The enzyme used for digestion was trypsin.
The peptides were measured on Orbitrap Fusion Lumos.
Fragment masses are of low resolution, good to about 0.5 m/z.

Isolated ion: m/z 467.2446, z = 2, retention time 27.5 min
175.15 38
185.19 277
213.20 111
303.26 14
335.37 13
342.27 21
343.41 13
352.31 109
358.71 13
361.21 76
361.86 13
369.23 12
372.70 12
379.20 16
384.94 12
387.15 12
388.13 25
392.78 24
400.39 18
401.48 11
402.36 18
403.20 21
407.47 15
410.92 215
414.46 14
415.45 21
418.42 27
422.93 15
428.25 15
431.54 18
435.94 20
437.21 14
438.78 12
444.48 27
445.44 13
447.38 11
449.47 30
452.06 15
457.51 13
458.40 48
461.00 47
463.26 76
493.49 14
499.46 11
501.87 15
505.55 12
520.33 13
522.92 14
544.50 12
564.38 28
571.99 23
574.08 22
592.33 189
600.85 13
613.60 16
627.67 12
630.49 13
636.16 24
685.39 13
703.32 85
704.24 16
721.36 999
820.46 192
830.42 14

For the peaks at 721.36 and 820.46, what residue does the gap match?
With a residue mass of 99.07, valine (V) matches the gap of 99.10.

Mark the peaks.
721.36 is y5+, 185.19 is a2+, 410.92 is y6++, 820.46 is y6+, 592.33 is y4+, 213.20 is b2+, 352.31 is y5-H2O++, 703.32 is y5-H2O+, 361.21 is y5++, 463.26 is y3+, 458.40 is parent-H2O++, 175.15 is y1+, 342.27 is b3+, 704.24 is y5-H2O+ isotope

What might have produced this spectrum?
LVEEC[+57.0215]KR
Confidence in the match: very high

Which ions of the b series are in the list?
b2 and b3.

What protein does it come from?
Vesicle-associated membrane protein-associated protein A (VAPA, A0A6J0TKX1), residues 175 to 181.

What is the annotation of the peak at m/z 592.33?
It is y4+ at m/z 592.33: the last 4 residues (ECKR), charge 1+.